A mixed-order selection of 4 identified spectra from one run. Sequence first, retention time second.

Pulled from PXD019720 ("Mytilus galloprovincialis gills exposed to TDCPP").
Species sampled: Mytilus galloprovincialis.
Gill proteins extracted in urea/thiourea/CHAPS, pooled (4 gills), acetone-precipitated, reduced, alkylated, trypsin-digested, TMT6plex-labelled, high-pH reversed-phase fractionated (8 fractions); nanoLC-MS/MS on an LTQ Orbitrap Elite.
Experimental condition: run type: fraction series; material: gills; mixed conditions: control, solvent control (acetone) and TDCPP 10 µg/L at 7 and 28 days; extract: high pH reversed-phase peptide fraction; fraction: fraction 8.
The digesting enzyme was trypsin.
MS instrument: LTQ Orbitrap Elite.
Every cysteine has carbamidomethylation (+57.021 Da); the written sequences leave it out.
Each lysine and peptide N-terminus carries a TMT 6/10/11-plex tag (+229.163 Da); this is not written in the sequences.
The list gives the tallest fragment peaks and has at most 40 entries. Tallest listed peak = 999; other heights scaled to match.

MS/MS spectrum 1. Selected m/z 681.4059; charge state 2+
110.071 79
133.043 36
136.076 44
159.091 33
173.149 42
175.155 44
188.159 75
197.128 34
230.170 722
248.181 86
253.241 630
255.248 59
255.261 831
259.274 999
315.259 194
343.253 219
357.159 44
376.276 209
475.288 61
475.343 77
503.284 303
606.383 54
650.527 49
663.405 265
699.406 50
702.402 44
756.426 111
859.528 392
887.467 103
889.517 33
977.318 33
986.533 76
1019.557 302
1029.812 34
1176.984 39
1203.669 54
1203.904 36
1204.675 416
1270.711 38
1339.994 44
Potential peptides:
* ICPVGMVK [99%]
Identified fragments: {"230.170": "intact tag", "859.528": "y6", "503.284": "b2", "1019.557": "y7", "663.405": "y4", "343.253": "b1", "376.276": "y1", "315.259": "a1", "756.426": "b5", "887.467": "b6", "475.343": "y2", "986.533": "b7", "475.288": "a2", "606.383": "y3", "699.406": "b4", "357.159": "internal-CPV", "133.043": "imm(C(cam))"}
Eluted at 118.0 min

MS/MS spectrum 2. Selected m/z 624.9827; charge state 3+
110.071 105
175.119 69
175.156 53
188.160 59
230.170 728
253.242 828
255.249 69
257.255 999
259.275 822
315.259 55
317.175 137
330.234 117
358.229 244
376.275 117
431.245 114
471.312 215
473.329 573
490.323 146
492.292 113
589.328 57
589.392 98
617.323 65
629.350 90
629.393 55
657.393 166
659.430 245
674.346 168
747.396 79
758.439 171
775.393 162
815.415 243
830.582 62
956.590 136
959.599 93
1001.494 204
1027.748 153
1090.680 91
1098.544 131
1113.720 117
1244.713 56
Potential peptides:
* NSWGTPWGEHGFLR [99%]
Identified fragments: {"230.170": "intact tag", "815.415": "y7", "1001.494": "y8", "674.346": "b4", "775.393": "b5", "1098.544": "y9", "431.245": "b2", "492.292": "y4", "110.071": "imm(H)", "629.350": "y5", "747.396": "a5", "175.119": "y1", "617.323": "b3", "589.328": "a3"}
Eluted at 138.1 min

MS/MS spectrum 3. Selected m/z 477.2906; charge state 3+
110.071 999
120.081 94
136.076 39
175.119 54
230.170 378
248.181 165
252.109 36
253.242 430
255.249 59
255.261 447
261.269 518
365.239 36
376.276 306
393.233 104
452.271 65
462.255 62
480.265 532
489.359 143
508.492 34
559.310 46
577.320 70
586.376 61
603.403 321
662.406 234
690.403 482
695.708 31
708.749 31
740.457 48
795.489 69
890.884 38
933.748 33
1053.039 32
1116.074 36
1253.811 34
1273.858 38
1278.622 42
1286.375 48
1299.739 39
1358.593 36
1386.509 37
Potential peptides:
* YSPLHNIK [99%]
Identified fragments: {"110.071": "imm(H)", "480.265": "b2", "690.403": "b4", "230.170": "intact tag", "603.403": "y3", "376.276": "y1", "662.406": "a4", "489.359": "y2", "393.233": "b1", "577.320": "b3", "452.271": "a2", "462.255": "b2-H2O", "586.376": "y3-NH3", "740.457": "y4", "559.310": "b3-H2O", "136.076": "imm(Y)", "252.109": "internal-HN", "365.239": "a1"}
Eluted at 82.7 min

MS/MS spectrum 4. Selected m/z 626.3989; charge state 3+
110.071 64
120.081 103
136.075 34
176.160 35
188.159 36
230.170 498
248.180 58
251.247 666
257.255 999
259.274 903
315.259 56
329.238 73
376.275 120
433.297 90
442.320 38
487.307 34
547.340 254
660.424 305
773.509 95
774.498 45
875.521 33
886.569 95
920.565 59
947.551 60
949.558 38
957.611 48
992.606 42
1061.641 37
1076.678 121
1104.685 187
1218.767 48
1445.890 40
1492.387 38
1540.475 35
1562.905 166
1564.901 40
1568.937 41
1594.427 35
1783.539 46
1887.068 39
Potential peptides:
* IKGEAFILNGK [99%]
Identified fragments: {"230.170": "intact tag", "660.424": "y4", "547.340": "y3", "1104.685": "b6", "376.275": "y1", "120.081": "imm(F)", "773.509": "y5", "886.569": "b4", "433.297": "y2", "315.259": "a1", "957.611": "b5"}
Eluted at 126.0 min